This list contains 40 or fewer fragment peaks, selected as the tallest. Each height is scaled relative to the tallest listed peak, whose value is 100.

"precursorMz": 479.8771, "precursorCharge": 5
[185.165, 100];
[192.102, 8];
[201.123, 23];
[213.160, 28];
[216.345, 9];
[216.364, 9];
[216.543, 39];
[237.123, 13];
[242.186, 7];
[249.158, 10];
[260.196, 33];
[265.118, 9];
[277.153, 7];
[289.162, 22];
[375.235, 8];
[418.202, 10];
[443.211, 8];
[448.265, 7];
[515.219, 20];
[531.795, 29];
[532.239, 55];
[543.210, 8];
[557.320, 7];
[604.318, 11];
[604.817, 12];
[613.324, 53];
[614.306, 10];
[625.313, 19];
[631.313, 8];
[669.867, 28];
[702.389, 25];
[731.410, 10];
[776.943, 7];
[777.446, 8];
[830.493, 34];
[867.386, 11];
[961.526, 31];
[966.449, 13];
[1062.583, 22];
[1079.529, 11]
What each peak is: 289.162 is y2 +NR, 418.202 is y3 +E, 532.239 is y4 +N, 631.313 is y5 +V, 776.943 is b14^2+, 515.219 is y4-NH3, 777.446 is b14^2+ 13C
Peptide candidates: {"TPTKPKETILSIKDLVVNENR": "fairly high"}
Formula: C105H183N29O34
Matched intensity: 17%
Protein's organism: Streptococcus mutans
Residues whose order the peaks leave open: T1-D14, L15-V16, N20-R21
Another precursor seems to contribute: VLYTMKDDLVLK/3 at m/z 479.94, with 213.160 is b2, 260.196 is y2, 830.493 is y7, 961.526 is y8, 966.449 is b8, 1062.583 is y9

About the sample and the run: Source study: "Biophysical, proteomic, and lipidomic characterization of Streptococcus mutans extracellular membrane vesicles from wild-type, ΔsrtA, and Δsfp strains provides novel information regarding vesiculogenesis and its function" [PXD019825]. The material is from Streptococcus mutans serotype C. Conditions of this sample: material: cytoplasmic membrane; medium: Terleckyj defined medium; genotype: sfp deletion. Enzyme: trypsin. The peptides were measured on Q Exactive HF.